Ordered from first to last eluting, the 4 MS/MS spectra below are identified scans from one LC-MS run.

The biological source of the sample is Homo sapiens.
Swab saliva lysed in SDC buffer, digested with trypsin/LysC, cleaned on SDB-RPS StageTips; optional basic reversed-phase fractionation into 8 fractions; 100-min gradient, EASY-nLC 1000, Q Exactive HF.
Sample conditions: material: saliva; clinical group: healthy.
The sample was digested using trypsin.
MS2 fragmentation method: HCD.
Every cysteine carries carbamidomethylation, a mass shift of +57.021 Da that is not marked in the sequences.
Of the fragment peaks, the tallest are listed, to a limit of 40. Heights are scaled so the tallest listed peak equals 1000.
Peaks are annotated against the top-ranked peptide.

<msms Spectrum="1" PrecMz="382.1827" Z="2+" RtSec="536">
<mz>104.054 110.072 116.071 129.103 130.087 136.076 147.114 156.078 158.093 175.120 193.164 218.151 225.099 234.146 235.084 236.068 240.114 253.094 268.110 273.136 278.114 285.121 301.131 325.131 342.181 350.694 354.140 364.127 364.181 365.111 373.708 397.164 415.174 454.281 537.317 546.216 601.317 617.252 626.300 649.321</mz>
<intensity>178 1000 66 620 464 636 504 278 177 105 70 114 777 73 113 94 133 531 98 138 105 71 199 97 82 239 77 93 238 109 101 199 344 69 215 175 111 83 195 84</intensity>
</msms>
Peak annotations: 147.114 -> y1+ +K; 218.151 -> y2+ +A; 626.300 -> y5+ +YNM; 301.131 -> b2+ +HY; 415.174 -> b3+ +N; 546.216 -> b4+ +M; 617.252 -> b5+ +A; 129.103 -> y1-H2O+; 130.087 -> y1-NH3+; 397.164 -> b3-H2O+; 273.136 -> a2+; 278.114 -> YN internal; 104.054 -> imm M; 110.072 -> imm H; 136.076 -> imm Y
Best match: HYNMAK (confidence 98%)

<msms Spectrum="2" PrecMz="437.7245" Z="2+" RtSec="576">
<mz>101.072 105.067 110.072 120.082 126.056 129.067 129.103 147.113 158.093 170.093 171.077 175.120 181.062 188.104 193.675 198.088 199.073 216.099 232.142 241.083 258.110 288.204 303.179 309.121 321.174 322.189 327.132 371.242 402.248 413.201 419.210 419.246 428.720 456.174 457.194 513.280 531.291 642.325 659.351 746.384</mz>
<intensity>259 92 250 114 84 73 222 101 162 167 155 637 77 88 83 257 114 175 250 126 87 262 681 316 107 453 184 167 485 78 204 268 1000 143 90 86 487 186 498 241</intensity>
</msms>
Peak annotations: 175.120 -> y1+ +R; 232.142 -> y2+ +G; 303.179 -> y3+ +A; 402.248 -> y4+ +V; 531.291 -> y5+ +E; 659.351 -> y6+ +Q; 746.384 -> y7+ +S; 216.099 -> b2+ +QS; 158.093 -> y1-NH3+; 513.280 -> y5-H2O+; 642.325 -> y6-NH3+; 321.174 -> y6-H2O++; 198.088 -> b2-H2O+; 199.073 -> b2-NH3+; 327.132 -> b3-NH3+; 456.174 -> b4-NH3+; 101.072 -> a1+; 188.104 -> a2+; 428.720 -> precursor-H2O++; 129.067 -> AG internal; 258.110 -> QE internal
Best match: QSQEVAGR (confidence 99%)

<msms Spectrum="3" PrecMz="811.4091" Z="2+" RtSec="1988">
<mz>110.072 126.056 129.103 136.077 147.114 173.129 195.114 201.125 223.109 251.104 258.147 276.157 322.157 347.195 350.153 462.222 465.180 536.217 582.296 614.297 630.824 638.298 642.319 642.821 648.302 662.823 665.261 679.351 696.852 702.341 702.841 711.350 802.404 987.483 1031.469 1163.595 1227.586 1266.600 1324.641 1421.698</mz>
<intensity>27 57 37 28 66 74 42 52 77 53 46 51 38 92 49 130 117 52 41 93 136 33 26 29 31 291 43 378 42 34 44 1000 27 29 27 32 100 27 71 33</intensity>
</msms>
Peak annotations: 147.114 -> y1+ +K; 1031.469 -> y8+; 1227.586 -> y10+ +PV; 614.297 -> y10++; 1324.641 -> y11+ +P; 662.823 -> y11++; 1421.698 -> y12+ +P; 711.350 -> y12++; 201.125 -> b2+ +TV; 129.103 -> y1-H2O+; 1163.595 -> y10-CH4SO+; 582.296 -> y10-CH4SO++; 630.824 -> y11-CH4SO++; 679.351 -> y12-CH4SO++; 702.341 -> y12-H2O++; 702.841 -> y12-NH3++; 173.129 -> a2+; 802.404 -> precursor-H2O++; 195.114 -> PP internal; 110.072 -> imm H
Best match: TVPPPVNTHQEQM[+15.9949]K (confidence 90%)

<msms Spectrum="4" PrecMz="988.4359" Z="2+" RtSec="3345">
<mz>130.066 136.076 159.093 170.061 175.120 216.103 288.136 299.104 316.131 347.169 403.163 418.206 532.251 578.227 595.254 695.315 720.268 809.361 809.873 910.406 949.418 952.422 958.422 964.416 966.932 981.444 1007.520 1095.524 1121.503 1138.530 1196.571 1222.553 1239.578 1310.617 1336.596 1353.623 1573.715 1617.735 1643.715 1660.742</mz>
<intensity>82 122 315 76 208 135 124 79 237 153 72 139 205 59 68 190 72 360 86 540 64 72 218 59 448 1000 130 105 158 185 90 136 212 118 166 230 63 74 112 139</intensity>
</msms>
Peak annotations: 175.120 -> y1+ +R; 347.169 -> y3+ +GD; 418.206 -> y4+ +A; 532.251 -> y5+ +N; 695.315 -> y6+ +Y; 809.361 -> y7+ +N; 910.406 -> y8+ +T; 981.444 -> y9+ +A; 1138.530 -> y10+ +R[+0.9840]; 1239.578 -> y11+ +T; 1353.623 -> y12+ +N; 1573.715 -> y14+ +GY; 1660.742 -> y15+ +S; 316.131 -> b2+ +WE; 403.163 -> b3+ +S; 964.416 -> y9-NH3+; 1121.503 -> y10-NH3+; 1222.553 -> y11-NH3+; 1336.596 -> y12-NH3+; 1643.715 -> y15-NH3+; 720.268 -> b6-NH3+; 288.136 -> a2+; 136.076 -> imm Y; 159.093 -> imm W
Best match: WESGYNTR[+0.9840]ATNYNAGDR (confidence 99%)